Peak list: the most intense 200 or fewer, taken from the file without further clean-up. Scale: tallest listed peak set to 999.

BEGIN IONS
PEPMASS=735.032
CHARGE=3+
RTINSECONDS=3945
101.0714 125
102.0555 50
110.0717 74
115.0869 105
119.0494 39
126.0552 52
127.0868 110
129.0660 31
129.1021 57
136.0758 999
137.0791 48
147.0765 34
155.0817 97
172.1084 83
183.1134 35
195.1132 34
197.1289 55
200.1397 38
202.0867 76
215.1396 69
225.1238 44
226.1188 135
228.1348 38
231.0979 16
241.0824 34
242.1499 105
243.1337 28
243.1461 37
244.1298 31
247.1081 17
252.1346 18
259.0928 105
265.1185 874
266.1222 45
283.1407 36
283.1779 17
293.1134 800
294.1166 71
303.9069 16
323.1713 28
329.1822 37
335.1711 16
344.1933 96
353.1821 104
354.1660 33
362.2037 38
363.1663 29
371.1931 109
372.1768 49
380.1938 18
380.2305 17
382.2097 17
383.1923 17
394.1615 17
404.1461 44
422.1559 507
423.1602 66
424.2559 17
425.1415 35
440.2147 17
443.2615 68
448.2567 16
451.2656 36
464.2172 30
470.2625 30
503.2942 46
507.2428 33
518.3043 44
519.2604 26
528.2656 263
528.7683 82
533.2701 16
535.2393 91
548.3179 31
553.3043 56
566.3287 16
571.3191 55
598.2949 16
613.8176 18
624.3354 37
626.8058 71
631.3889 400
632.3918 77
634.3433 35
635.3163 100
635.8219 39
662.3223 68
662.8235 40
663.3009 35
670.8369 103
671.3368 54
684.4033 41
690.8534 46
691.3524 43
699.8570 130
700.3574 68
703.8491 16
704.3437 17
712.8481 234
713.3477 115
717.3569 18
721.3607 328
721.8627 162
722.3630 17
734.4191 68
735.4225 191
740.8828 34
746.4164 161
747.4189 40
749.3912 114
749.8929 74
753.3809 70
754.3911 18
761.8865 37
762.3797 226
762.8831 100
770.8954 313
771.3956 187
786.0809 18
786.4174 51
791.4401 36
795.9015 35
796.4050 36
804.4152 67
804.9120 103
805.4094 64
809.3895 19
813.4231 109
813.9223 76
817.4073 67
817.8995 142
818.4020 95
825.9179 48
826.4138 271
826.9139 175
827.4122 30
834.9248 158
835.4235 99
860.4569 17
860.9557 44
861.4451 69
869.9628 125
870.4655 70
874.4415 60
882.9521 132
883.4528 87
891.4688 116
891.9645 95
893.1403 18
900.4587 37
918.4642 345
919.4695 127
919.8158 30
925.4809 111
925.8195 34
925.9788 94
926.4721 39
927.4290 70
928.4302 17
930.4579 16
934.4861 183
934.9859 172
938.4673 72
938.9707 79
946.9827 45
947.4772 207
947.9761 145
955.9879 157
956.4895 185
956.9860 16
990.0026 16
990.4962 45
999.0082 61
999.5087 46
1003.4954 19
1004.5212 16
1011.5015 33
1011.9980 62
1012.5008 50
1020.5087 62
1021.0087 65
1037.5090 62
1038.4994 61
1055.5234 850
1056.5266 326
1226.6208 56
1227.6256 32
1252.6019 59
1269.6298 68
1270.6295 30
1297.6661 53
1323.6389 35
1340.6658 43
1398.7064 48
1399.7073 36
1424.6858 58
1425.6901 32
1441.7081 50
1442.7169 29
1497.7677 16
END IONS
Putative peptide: YEELQVTAGR[Deamidated]HGDDLRNTK
Est. probability: 99%
Could also be: none
PTMs: citrullination on R10
Elemental formula: C92H147N29O34
Matched intensity: 69%
Bonds covered: 15 of 18
Measured neutral mass: 2202.074 Da
Residues whose order the peaks leave open: G9-R10, N17-K19
Interpreted peaks:
136.0758 → imm Y
265.1185 → a(2)
1055.5234 → y(9)
293.1134 → b(2)
422.1559 → b(3)
631.3889 → y(5)
918.4642 → y(8)
721.3607 → y(13)²⁺
1056.5266 → y(9) isotope
770.8954 → y(14)²⁺
826.4138 → y(15)-NH3²⁺
528.2656 → y(9)²⁺
712.8481 → y(13)-NH3²⁺
947.4772 → y(17)-NH3²⁺
771.3956 → y(14)²⁺ isotope
956.4895 → y(17)²⁺ isotope
826.9139 → y(15)-NH3²⁺ isotope
721.8627 → y(13)²⁺ isotope
746.4164 → y(6)
834.9248 → y(15)²⁺
955.9879 → y(17)²⁺
947.9761 → y(17)-NH3²⁺ isotope
882.9521 → y(16)-NH3²⁺
919.4695 → y(8) isotope
101.0714 → imm Q
891.4688 → y(16)²⁺
713.3477 → y(13)-NH3²⁺ isotope
371.1931 → internal ELQ
242.1499 → internal LQ
259.0928 → internal EE
353.1821 → internal ELQ-H2O
670.8369 → y(12)²⁺
635.3163 → y(11)²⁺
835.4235 → y(15)²⁺ isotope
344.1933 → y(3)-H2O
891.9645 → y(16)²⁺ isotope
535.2393 → b(4)
883.4528 → y(16)-NH3²⁺ isotope
528.7683 → y(9)²⁺ isotope
632.3918 → y(5) isotope
110.0717 → imm H
626.8058 → y(11)-NH3²⁺
294.1166 → b(2) isotope
215.1396 → internal EL-CO
861.4451 → y(7)
662.3223 → y(12)-NH3²⁺
1269.6298 → y(11)
423.1602 → b(3) isotope
1021.0087 → y(18)²⁺ isotope
1020.5087 → y(18)²⁺
1011.9980 → y(18)-NH3²⁺
1037.5090 → y(9)-H2O
1038.4994 → y(9)-NH3
1252.6019 → y(11)-NH3
1424.6858 → y(13)-NH3
129.1021 → y(1)-H2O
671.3368 → y(12)²⁺ isotope
1441.7081 → y(13)
102.0555 → imm E
1012.5008 → y(18)-NH3²⁺ isotope
372.1768 → internal EEL
137.0791 → imm Y isotope
825.9179 → y(15)-H2O²⁺
946.9827 → y(17)-H2O²⁺
266.1222 → a(2) isotope
404.1461 → b(3)-H2O
225.1238 → internal EL-H2O
518.3043 → y(4)
1340.6658 → y(12)
662.8235 → y(12)-NH3²⁺ isotope
747.4189 → y(6) isotope
635.8219 → y(11)²⁺ isotope
200.1397 → internal QV-CO
362.2037 → y(3)
228.1348 → internal QV
900.4587 → y(8)-H2O
761.8865 → y(14)-H2O²⁺
329.1822 → internal QVT
663.3009 → b(5)
425.1415 → internal HGDD
1323.6389 → y(12)-NH3
241.0824 → internal EE-H2O
1011.5015 → y(18)-H2O²⁺
354.1660 → internal EEL-H2O
507.2428 → a(4)
1425.6901 → y(13)-NH3 isotope
129.0660 → internal AG
470.2625 → internal ELQV
827.4122 → y(15)-NH3²⁺ 2nd isotope
1270.6295 → y(11) isotope
1442.7169 → y(13) isotope
243.1337 → internal EL
519.2604 → y(9)-H2O²⁺
394.1615 → a(3)
722.3630 → y(13)²⁺ 2nd isotope
231.0979 → internal EE-CO
598.2949 → y(10)-NH3²⁺
956.9860 → y(17)²⁺ 2nd isotope

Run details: Sampled organism(s): Homo sapiens. Sample details: material: stimulated saliva; extract: LysC and trypsin digest; method: nano-LC C18 reversed phase, Q Exactive HF, top12 DDA HCD. Protease for the digest: trypsin. Fragmented by HCD.